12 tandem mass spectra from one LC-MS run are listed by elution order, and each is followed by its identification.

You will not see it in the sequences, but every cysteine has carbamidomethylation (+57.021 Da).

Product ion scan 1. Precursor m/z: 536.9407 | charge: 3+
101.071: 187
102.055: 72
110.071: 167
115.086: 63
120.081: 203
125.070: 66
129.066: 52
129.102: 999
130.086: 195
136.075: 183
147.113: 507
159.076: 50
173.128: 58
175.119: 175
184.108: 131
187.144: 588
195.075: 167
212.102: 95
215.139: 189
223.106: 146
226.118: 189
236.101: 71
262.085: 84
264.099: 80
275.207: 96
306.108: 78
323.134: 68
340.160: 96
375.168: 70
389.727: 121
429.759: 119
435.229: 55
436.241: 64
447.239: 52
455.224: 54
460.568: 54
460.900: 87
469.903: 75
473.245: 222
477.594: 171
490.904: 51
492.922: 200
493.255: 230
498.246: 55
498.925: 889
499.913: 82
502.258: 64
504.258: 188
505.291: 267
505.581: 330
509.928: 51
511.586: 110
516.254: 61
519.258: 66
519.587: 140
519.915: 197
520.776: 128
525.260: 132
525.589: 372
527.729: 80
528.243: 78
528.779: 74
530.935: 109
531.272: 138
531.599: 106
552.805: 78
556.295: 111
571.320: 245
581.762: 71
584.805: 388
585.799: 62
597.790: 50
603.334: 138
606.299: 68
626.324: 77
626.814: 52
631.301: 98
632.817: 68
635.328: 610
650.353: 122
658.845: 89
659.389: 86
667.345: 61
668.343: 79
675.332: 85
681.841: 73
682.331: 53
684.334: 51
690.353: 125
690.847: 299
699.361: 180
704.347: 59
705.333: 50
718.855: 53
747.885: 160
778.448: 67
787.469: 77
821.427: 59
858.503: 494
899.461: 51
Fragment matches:
147.113 y1 +K
275.207 y2 +K
650.353 y5 +DM(ox)L
778.448 y6 +K
389.727 y6^2
447.239 y7^2 +D
520.776 y8^2 +F
556.295 y9^2 +A
584.805 y10^2 +G
635.328 y11^2 +T
699.361 y12^2 +Q
747.885 y13^2 +P
498.925 y13^3
212.102 b2 +NP
340.160 b3 +Q
129.102 y1-18
130.086 y1-17
552.805 y10-64^2
626.324 y11-18^2
626.814 y11-17^2
690.353 y12-18^2
690.847 y12-17^2
195.075 b2-17
323.134 b3-17
184.108 a2
530.935 parent-18^3
531.272 parent-17^3
455.224 internal-PQTGA
101.071 imm(Q)
120.081 imm(F)
Peptide matches:
  NPQTGAFDKDM(ox)LKK: very strong, 99%
Formula: C69H113N19O23S
Precursor error: +1.6 ppm
Bond coverage: 11 of 13
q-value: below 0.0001

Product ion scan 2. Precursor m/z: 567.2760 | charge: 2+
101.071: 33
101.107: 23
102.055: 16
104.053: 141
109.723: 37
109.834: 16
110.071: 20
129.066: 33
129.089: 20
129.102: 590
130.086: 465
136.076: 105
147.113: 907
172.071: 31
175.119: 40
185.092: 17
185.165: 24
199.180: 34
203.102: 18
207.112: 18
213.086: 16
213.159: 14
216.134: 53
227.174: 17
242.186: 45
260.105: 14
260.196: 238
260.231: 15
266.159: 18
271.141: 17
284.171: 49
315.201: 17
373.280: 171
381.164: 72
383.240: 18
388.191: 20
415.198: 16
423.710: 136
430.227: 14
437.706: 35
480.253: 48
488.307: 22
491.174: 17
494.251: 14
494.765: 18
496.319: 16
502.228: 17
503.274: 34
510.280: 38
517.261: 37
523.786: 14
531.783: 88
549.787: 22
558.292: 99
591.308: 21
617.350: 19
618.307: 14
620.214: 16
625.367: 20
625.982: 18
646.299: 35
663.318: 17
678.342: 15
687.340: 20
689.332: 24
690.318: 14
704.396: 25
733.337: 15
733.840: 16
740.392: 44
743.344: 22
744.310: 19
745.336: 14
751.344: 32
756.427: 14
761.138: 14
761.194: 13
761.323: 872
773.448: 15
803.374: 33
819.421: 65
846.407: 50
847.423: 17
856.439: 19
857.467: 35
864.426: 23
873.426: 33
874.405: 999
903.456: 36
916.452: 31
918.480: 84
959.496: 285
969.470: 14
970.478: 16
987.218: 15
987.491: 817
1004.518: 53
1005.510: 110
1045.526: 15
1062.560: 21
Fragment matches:
147.113 y1 +K
284.171 y2 +H
383.240 y3 +V
496.319 y4 +L
625.367 y5 +E
740.392 y6 +D
903.456 y7 +Y
129.102 y1-18
130.086 y1-17
266.159 y2-18
213.086 b2-18
491.174 b4-18
620.214 b5-18
102.055 a1
203.102 a2
101.107 imm(K)
110.071 imm(H)
136.076 imm(Y)
Peptide matches:
  ETYDELVHK: very strong, 99%
Formula: C50H76N12O18
Precursor error: -2.3 ppm
Bond coverage: 7 of 8
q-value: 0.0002
Species: Bacteroides intestinalis
Apparently also in the isolation window: AGMTREDLLK [z=2] - b2 129.066, b3 260.105, y2 260.196, y3 373.280, y4 488.307, y5 617.350, b6 646.299, b7 761.323, y6 773.448, b8 874.405, b9 987.491, y9 1062.560

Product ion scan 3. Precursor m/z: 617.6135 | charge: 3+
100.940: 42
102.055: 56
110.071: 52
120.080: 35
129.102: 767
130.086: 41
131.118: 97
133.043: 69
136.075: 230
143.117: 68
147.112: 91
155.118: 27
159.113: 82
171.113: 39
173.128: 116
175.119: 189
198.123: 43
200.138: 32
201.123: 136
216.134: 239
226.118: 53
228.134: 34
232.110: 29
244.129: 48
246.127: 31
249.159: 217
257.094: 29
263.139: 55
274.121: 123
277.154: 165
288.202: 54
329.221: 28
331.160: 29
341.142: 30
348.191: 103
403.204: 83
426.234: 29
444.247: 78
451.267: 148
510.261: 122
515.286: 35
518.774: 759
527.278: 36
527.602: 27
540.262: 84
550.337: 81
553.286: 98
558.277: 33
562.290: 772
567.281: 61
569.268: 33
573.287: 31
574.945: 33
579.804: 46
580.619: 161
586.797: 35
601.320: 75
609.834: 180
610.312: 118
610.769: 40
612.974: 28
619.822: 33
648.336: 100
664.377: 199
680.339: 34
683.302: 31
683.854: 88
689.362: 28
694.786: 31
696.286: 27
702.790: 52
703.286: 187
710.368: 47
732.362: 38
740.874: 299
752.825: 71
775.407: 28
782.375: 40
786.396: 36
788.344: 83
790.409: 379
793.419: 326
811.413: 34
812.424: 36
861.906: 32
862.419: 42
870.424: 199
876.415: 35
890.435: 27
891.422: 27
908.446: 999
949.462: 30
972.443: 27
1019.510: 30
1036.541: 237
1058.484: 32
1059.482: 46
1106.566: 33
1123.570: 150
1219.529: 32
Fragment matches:
175.119 y1 +R
403.204 y4 +GGN
540.262 y5 +H
710.368 y7 +GL
811.413 y8 +T
1058.484 y10 +SC
702.790 y13^2 +GEC
277.154 b2 +LY
348.191 b3 +A
249.159 a2
102.055 imm(E)
110.071 imm(H)
133.043 imm(C(cam))
136.075 imm(Y)
Peptide matches:
  LYAVGECSCTGLHGGNR: strong, 90%
Formula: C75H119N25O26S2
Precursor error: -0.7 ppm
Bond coverage: 9 of 16
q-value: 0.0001

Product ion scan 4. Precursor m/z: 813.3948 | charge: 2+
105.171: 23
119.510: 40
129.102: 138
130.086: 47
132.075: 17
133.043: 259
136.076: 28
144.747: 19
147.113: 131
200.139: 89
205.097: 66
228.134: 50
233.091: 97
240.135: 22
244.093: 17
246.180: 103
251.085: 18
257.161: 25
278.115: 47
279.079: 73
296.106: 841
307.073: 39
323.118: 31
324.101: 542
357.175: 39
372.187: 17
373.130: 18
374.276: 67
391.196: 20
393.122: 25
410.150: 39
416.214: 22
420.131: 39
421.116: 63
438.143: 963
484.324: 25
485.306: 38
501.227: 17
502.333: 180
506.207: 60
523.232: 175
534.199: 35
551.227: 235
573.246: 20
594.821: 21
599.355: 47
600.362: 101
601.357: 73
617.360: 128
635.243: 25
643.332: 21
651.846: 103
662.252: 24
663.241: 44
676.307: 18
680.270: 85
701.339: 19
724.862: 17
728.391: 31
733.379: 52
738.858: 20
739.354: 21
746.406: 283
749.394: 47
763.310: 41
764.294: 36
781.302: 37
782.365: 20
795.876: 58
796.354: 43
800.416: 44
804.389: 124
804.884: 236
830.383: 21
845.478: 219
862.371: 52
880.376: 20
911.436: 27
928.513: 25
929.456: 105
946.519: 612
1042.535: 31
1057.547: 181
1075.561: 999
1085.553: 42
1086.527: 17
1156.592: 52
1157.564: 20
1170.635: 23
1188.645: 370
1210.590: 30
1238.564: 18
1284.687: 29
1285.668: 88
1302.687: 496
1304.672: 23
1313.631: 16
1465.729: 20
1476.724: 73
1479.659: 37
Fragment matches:
147.113 y1 +K
246.180 y2 +V
374.276 y3 +K
502.333 y4 +Q
617.360 y5 +D
746.406 y6 +E
845.478 y7 +V
946.519 y8 +T
1075.561 y9 +E
1188.645 y10 +I
594.821 y10^2
1302.687 y11 +N
651.846 y11^2
733.379 y12^2 +Y
324.101 b2 +CY
438.143 b3 +N
551.227 b4 +I
680.270 b5 +E
129.102 y1-18
130.086 y1-17
484.324 y4-18
485.306 y4-17
599.355 y5-18
728.391 y6-18
928.513 y8-18
1057.547 y9-18
1170.635 y10-18
1284.687 y11-18
1285.668 y11-17
643.332 y11-17^2
724.862 y12-17^2
420.131 b3-18
421.116 b3-17
534.199 b4-17
663.241 b5-17
763.310 b6-18
764.294 b6-17
862.371 b7-18
133.043 a1
296.106 a2
410.150 a3
523.232 a4
804.389 parent-18^2
804.884 parent-17^2
200.139 internal-NI-28
228.134 internal-NI
244.093 internal-DQ
257.161 internal-QK
278.115 internal-YN
357.175 internal-NIE
372.187 internal-DQK
391.196 internal-YNI
501.227 internal-EDQK
136.076 imm(Y)
Peptide matches:
  CYNIETVEDQKVK: very strong, 99%
Formula: C69H112N18O25S
Precursor error: -1.0 ppm
Bond coverage: 12 of 12
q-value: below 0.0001
Species: Bacteroides intestinalis

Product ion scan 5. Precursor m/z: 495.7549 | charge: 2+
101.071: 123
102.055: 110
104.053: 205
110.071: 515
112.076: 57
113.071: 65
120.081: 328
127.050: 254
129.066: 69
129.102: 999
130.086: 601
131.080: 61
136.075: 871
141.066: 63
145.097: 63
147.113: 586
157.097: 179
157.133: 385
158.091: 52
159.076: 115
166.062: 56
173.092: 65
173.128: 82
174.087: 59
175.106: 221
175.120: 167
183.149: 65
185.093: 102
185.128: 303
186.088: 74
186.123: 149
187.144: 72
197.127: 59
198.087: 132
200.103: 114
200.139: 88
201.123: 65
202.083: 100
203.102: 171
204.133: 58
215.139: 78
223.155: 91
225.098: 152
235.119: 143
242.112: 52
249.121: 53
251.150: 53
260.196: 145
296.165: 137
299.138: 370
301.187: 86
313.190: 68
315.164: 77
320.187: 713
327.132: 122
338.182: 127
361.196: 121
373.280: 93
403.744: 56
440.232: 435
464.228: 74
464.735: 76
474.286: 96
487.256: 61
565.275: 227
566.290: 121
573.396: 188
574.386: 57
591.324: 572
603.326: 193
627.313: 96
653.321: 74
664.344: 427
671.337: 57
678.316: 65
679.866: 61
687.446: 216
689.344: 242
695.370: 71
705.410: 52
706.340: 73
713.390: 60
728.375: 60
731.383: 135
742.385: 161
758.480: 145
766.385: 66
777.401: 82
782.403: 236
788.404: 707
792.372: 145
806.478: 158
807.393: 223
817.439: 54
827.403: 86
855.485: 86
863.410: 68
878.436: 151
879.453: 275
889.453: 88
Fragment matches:
175.120 y1 +R
361.196 y2 +W
474.286 y3 +I
603.326 y4 +E
731.383 y5 +Q
788.404 y6 +G
889.453 y7 +T
203.102 b2 +TT
158.091 y1-17
185.093 b2-18
242.112 b3-18
175.106 a2
101.071 imm(Q)
102.055 imm(E)
Peptide matches:
  TTGQEIWR: strong, 90%
Formula: C43H67N13O14
Precursor error: +2.2 ppm
Bond coverage: 7 of 7
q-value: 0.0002

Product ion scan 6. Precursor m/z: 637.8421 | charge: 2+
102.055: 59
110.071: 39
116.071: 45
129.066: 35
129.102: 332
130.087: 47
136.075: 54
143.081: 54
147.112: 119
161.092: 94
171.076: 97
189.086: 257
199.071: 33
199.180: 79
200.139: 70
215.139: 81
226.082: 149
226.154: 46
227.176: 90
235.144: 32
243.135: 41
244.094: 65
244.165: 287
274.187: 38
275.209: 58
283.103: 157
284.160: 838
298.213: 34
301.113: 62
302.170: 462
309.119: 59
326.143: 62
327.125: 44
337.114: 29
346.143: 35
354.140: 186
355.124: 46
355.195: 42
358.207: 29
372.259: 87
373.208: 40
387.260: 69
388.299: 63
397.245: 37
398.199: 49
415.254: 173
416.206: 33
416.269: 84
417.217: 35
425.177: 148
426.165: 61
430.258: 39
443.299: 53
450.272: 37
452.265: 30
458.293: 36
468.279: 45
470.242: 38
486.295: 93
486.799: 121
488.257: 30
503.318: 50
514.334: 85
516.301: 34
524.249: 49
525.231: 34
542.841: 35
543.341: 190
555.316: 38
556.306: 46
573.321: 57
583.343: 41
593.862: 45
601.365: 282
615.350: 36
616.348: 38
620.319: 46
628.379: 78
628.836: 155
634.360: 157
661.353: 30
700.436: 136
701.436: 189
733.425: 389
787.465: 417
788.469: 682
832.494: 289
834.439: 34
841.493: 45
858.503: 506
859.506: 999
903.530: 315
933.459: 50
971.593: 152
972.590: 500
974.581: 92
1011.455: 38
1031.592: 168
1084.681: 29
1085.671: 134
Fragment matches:
147.112 y1 +K
275.209 y2 +K
388.299 y3 +L
503.318 y4 +D
634.360 y5 +M
733.425 y6 +V
832.494 y7 +V
903.530 y8 +A
452.265 y8^2
974.581 y9 +A
1031.592 y10 +G
516.301 y10^2
573.321 y11^2 +N
244.094 b2 +EN
301.113 b3 +G
129.102 y1-18
130.087 y1-17
486.295 y4-17
616.348 y5-18
358.207 y6-18^2
226.082 b2-18
283.103 b3-18
354.140 b4-18
355.124 b4-17
425.177 b5-18
426.165 b5-17
524.249 b6-18
525.231 b6-17
102.055 a1
628.836 parent-18^2
346.143 internal-VMD
488.257 internal-MDLK
Peptide matches:
  ENGAAVVMDLKK: very strong, 99%
Formula: C54H95N15O18S
Precursor error: -0.3 ppm
Bond coverage: 11 of 11
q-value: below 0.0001

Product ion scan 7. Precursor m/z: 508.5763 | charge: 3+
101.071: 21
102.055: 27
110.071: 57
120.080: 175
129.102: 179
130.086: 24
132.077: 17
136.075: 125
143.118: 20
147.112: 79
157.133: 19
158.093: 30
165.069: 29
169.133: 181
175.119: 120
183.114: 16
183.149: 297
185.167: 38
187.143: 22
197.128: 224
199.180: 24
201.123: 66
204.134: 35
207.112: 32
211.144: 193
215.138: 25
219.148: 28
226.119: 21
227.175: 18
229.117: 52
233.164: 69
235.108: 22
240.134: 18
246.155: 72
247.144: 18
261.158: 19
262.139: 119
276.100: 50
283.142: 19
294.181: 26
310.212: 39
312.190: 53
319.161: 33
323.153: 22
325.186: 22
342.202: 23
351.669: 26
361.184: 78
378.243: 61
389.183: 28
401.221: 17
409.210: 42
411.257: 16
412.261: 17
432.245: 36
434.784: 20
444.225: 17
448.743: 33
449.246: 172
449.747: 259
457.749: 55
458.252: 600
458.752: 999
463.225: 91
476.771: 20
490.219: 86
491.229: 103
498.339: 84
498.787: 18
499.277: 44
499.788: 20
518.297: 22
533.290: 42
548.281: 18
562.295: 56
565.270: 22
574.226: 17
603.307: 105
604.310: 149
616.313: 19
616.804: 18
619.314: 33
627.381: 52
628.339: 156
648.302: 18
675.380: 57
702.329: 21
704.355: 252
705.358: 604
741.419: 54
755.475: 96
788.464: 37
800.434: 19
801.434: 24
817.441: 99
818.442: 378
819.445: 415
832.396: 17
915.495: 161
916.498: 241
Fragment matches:
147.112 y1 +K
204.134 y2 +G
319.161 y3 +D
432.245 y4 +L
533.290 y5 +T
574.226 b5
129.102 y1-18
130.086 y1-17
102.055 imm(E)
110.071 imm(H)
120.080 imm(F)
136.075 imm(Y)
Peptide matches:
  YGHSEVGNFTLDGK: strong, 90%
Formula: C67H98N18O23
Precursor error: +1.2 ppm
Bond coverage: 6 of 13
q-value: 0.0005
Apparently also in the isolation window: VPLTIEGER [z=2] - y1 175.119, b2 197.128, b3 310.212, y3 361.184, b4 411.257, y5 603.307, y6 704.355, y7 817.441

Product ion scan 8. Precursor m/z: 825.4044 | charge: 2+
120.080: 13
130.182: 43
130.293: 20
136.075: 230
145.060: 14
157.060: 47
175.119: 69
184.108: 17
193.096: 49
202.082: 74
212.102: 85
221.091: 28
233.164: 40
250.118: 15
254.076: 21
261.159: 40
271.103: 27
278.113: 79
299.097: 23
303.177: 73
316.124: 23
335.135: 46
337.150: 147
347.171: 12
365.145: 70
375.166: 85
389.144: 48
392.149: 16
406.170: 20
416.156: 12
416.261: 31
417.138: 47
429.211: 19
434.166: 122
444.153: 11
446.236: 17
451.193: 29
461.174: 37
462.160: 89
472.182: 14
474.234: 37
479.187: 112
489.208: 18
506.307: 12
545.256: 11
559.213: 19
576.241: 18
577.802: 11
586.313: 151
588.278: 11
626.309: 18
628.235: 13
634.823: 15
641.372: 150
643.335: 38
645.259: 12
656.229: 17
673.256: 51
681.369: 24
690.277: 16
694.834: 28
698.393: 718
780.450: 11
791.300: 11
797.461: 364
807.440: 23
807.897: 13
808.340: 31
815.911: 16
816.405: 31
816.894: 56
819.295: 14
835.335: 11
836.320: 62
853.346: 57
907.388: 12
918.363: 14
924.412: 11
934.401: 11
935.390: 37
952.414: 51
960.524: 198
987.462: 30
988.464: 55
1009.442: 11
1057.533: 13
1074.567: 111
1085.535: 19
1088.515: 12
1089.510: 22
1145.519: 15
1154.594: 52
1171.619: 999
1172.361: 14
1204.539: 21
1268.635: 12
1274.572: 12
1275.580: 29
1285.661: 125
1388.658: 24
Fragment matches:
175.119 y1 +R
303.177 y2 +Q
416.261 y3 +I
641.372 y5 +PQ
698.393 y6 +G
797.461 y7 +V
960.524 y8 +Y
1074.567 y9 +N
1171.619 y10 +P
586.313 y10^2
1285.661 y11 +N
643.335 y11^2
145.060 b2 +SG
202.082 b3 +G
365.145 b4 +Y
479.187 b5 +N
576.241 b6 +P
690.277 b7 +N
853.346 b8 +Y
952.414 b9 +V
1009.442 b10 +G
681.369 y6-17
1057.533 y9-17
1154.594 y10-17
577.802 y10-17^2
1268.635 y11-17
634.823 y11-17^2
461.174 b5-18
462.160 b5-17
559.213 b6-17
673.256 b7-17
835.335 b8-18
836.320 b8-17
934.401 b9-18
935.390 b9-17
337.150 a4
451.193 a5
924.412 a9
816.405 parent-18^2
816.894 parent-17^2
184.108 internal-NP-28
193.096 internal-GY-28
212.102 internal-NP
221.091 internal-GY
250.118 internal-YN-28
278.113 internal-YN
335.135 internal-GYN
375.166 internal-YNP
474.234 internal-PNYV
489.208 internal-YNPN
136.075 imm(Y)
Peptide matches:
  SGGYNPNYVGPQIQR: very strong, 99%
Formula: C72H108N22O23
Precursor error: -0.9 ppm
Bond coverage: 12 of 14
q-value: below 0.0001

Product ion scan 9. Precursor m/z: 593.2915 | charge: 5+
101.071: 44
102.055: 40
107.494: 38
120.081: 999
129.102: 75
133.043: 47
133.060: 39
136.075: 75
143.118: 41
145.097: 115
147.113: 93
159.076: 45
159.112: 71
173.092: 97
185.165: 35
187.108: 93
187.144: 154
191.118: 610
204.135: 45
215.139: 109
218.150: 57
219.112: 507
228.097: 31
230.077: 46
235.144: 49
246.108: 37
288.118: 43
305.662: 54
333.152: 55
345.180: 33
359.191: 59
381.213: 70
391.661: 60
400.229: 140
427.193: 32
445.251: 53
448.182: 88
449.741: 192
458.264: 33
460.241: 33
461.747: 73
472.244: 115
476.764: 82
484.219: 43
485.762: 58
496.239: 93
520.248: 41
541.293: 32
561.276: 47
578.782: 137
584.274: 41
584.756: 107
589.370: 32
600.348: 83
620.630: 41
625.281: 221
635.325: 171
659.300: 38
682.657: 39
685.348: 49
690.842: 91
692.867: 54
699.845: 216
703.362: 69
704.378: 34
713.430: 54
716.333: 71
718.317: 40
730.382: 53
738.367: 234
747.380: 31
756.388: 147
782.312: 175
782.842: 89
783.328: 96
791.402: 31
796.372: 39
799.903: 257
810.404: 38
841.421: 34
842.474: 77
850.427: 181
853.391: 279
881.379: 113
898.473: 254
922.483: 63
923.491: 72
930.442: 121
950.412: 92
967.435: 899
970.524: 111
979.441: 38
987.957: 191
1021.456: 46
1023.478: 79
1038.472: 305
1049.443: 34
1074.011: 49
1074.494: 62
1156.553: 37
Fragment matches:
147.113 y1 +K
204.135 y2 +G
589.370 y5 +KKE
1156.553 y10
578.782 y10^2
635.325 y11^2 +I
699.845 y12^2 +E
756.388 y13^2 +L
799.903 y14^2 +S
850.427 y15^2 +T
930.442 y16^2 +C
620.630 y16^3
987.957 y17^2 +D
1023.478 y18^2 +A
682.657 y18^3
1074.011 y19^2 +T
716.333 y19^3
187.108 b2 +VS
345.180 b4 +SA
458.264 b5 +L
703.362 b8 +TSG
129.102 y1-18
690.842 y12-18^2
747.380 y13-18^2
841.421 y15-18^2
979.441 y17-17^2
541.293 b6-18
685.348 b8-18
970.524 b11-18
159.112 a2
228.097 internal-SSA-18
246.108 internal-SSA
288.118 internal-TAD
359.191 internal-SSAL
102.055 imm(E)
133.043 imm(C(cam))
Peptide matches:
  VSSALTSGLTADCTSLEIGEHEDKKEGK: very strong, 99%
Formula: C122H204N34O49S
Precursor error: -0.9 ppm
Bond coverage: 17 of 27
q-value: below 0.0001
Apparently also in the isolation window: FANDLEDYAK [z=2] - y2 218.150, b2 219.112, y3 381.213, b4 448.182, y4 496.239, y5 625.281, y6 738.367, y7 853.391, y8 967.435, y9 1038.472

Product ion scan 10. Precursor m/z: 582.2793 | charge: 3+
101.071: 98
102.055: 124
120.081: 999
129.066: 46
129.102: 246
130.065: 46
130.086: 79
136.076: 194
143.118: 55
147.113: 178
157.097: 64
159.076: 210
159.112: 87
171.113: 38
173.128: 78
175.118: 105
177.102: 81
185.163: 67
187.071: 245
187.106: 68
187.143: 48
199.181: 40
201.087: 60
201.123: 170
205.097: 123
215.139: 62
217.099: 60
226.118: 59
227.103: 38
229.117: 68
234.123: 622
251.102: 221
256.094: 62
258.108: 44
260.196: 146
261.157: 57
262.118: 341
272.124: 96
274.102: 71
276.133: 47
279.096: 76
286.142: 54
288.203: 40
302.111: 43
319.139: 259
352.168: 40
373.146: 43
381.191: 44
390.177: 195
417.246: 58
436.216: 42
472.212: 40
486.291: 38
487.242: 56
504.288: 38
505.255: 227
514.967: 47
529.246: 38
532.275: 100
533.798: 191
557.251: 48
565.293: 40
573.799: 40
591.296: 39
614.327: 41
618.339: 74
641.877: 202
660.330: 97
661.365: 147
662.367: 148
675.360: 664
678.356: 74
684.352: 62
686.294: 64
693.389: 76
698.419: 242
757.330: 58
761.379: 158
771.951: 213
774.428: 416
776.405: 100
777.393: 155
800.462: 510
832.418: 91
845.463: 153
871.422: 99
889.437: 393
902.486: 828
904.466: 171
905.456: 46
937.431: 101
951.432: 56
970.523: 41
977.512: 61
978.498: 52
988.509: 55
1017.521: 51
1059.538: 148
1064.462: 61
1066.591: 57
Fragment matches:
175.118 y1 +R
288.203 y2 +L
417.246 y3 +E
532.275 y4 +D
660.330 y5 +Q
761.379 y6 +T
381.191 y6^2
832.418 y7 +A
889.437 y8 +G
988.509 y9 +V
1059.538 y10 +A
487.242 y14^3
187.071 b2 +DA
286.142 b3 +V
557.251 b6 +EAA
686.294 b7 +E
757.330 b8 +A
871.422 y8-18
436.216 y8-18^2
159.076 a2
101.071 imm(Q)
102.055 imm(E)
Peptide matches:
  DAVEAAEAVGATQDELR: strong, 90%
Formula: C71H117N21O30
Precursor error: -6.6 ppm
Bond coverage: 13 of 16
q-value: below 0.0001
Apparently also in the isolation window: NFGAVGIGLCR [z=2] - b2 262.118, b3 319.139, b4 390.177, y4 505.255, y5 618.339, y6 675.360, y7 774.428, y8 845.463, y9 902.486

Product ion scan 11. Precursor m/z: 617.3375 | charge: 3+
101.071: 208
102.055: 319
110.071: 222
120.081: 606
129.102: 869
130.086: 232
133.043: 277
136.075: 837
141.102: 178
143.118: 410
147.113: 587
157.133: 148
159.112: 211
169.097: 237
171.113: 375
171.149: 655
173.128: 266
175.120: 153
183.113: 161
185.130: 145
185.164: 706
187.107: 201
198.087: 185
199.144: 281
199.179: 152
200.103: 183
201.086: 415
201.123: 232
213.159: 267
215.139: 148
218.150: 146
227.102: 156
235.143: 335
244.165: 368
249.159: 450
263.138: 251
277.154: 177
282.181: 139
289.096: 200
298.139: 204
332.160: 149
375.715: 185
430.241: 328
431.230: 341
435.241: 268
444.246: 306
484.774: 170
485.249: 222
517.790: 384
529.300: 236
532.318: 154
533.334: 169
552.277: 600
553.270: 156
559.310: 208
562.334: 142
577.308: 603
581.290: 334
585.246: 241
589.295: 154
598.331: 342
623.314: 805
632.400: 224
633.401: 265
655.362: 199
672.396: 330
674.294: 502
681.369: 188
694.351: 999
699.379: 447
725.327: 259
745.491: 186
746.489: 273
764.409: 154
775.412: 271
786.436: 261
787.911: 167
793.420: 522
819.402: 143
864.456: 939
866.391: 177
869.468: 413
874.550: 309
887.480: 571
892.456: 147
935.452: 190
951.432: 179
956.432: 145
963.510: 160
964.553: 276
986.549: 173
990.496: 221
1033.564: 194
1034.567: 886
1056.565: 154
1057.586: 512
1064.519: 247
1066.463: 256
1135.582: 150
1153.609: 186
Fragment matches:
147.113 y1 +K
552.277 y5
623.314 y6 +A
694.351 y7 +A
793.420 y8 +V
864.456 y9 +A
559.310 b5
672.396 b6 +I
786.436 b7 +N
887.480 b8 +T
444.246 b8^2
986.549 b9 +V
1057.586 b10 +A
529.300 b10^2
129.102 y1-18
130.086 y1-17
277.154 y2-17
775.412 y8-18
655.362 b6-17
869.468 b8-18
435.241 b8-18^2
484.774 b9-18^2
200.103 internal-AAG
120.081 imm(F)
Peptide matches:
  KTTDLINTVAVAAGSNFK: very strong, 99%
Formula: C81H136N22O27
Precursor error: -2.1 ppm
Bond coverage: 10 of 17
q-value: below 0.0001

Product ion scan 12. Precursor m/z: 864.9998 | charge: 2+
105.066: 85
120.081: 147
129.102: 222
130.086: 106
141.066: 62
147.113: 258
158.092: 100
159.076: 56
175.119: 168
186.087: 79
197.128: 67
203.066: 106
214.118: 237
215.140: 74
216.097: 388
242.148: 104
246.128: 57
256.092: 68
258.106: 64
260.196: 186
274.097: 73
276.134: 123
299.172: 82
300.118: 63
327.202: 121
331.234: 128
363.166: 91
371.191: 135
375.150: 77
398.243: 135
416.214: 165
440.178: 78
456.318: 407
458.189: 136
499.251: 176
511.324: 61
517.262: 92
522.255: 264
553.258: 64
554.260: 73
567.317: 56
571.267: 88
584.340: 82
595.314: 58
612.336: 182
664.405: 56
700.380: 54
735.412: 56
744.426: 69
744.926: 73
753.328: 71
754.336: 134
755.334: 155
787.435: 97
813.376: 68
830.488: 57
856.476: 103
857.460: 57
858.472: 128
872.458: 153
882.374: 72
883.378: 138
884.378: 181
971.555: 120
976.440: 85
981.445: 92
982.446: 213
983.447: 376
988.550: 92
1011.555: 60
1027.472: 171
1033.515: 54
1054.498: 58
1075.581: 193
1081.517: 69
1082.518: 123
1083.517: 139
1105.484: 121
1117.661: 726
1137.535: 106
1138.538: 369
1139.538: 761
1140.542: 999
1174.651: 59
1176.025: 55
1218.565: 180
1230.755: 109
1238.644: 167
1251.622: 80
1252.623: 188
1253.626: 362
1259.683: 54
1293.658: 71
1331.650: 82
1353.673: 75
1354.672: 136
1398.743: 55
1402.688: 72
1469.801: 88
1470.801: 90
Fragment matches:
147.113 y1 +K
260.196 y2 +I
331.234 y3 +A
664.405 y6 +SFV
1117.661 y10
1230.755 y11 +L
744.426 y13^2 +EQ
242.148 b3 +AGI
371.191 b4 +E
499.251 b5 +Q
612.336 b6 +L
1398.743 b13
1469.801 b14 +A
735.412 b14^2
129.102 y1-18
130.086 y1-17
1470.801 y13-17
595.314 b6-17
584.340 a6
856.476 parent-17^2
120.081 imm(F)
744.926 y13^2 iso1
Peptide matches:
  AGIEQLPLKDSFVAIK: very strong, 99%
Formula: C80H133N19O23
Precursor error: +1.7 ppm
Bond coverage: 8 of 15
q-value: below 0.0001
Apparently also in the isolation window: GTDTTIGVVEGMQFDR [z=2] - b2 159.076, y1 175.119, b4 375.150, y7 882.374, y8 981.445, y10 1137.535

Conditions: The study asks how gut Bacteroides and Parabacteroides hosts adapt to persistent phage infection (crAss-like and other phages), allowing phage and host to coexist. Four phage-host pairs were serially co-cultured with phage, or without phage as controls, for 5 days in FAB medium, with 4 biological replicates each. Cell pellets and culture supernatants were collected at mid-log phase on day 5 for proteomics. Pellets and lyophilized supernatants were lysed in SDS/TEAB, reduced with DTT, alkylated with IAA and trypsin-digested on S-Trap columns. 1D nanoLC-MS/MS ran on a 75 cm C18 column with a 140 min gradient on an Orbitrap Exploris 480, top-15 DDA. Digestion was done with trypsin. Data were collected with HCD fragmentation on Orbitrap Exploris 480.